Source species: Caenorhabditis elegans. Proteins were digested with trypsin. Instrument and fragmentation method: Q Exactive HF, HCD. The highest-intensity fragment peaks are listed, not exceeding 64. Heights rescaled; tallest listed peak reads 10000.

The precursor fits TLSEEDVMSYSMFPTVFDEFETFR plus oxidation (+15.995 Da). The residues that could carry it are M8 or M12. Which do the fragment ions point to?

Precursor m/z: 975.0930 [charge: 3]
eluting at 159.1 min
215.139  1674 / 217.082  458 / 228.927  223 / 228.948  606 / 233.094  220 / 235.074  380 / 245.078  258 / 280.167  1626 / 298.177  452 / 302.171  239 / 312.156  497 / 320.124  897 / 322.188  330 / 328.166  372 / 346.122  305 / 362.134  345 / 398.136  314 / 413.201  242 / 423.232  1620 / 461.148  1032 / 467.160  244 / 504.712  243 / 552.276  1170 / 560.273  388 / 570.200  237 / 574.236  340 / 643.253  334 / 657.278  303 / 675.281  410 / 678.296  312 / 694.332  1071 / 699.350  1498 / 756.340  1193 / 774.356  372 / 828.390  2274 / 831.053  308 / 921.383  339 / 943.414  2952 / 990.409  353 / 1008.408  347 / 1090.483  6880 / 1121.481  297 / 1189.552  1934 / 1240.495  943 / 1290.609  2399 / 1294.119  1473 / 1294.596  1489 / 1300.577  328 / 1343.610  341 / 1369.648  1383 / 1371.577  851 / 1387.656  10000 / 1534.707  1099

Localized to M8: TLSEEDVM(+15.99)SYSMFPTVFDEFETFR. Agreement with b8 at 921.383 and b9 at 1008.408 is found for M8 but not for M12.

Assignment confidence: almost certain, 99%
Matched peaks: 322.188 -> y2 | 423.232 -> y3 | 552.276 -> y4 | 699.350 -> y5 | 828.390 -> y6 | 943.414 -> y7 | 1090.483 -> y8 | 1189.552 -> y9 | 1290.609 -> y10 | 1387.656 -> y11 | 694.332 -> y11++ | 1534.707 -> y12 | 215.139 -> b2 | 302.171 -> b3 | 675.281 -> b6 | 774.356 -> b7 | 921.383 -> b8 | 1008.408 -> b9 | 1369.648 -> y11-H2O | 413.201 -> b4-H2O | 657.278 -> b6-H2O | 756.340 -> b7-H2O | 990.409 -> b9-H2O | 1240.495 -> b11-H2O | 217.082 -> int(SE) | 235.074 -> int(M(+15.99)S) | 245.078 -> int(ED) | 280.167 -> int(PTV-H2O) | 298.177 -> int(PTV) | 346.122 -> int(SEE) | 398.136 -> int(M(+15.99)SY) | 461.148 -> int(SEED) | 560.273 -> int(PTVFD)